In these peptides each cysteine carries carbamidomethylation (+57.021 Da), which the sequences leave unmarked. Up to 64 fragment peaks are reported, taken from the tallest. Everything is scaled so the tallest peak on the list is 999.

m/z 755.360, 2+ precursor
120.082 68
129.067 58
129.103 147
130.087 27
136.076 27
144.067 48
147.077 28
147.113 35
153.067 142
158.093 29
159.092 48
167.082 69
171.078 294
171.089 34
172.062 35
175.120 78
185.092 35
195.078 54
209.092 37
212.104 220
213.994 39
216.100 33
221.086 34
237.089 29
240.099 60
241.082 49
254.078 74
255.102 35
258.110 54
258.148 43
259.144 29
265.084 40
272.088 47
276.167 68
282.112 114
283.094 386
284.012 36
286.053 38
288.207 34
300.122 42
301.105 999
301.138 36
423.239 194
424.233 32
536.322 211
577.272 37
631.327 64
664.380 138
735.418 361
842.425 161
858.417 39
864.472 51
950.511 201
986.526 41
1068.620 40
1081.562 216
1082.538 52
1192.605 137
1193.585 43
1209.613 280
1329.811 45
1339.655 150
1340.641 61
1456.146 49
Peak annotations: 120.08 is Imm-F | 144.07 is a_1 | 158.09 is y_1-NH3 | 172.06 is b_1 | 175.12 is y_1 | 216.10 is int(SQ) | 240.10 is int(EQ-H2O) | 258.11 is int(EQ) | 259.14 is y_2-NH3 | 276.17 is y_2 | 283.09 is b_2-H2O | 301.11 is b_2 | 423.24 is y_3 | 536.32 is y_4 | 664.38 is y_5 | 735.42 is y_6 | 950.51 is y_8 | 1209.61 is y_10
Proposed sequence: [Acetyl]-EEQMSQAQLFTR (0.99)
Species: Homo sapiens

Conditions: This sample is of Homo sapiens origin. enzyme=trypsin. The fragmentation method was HCD.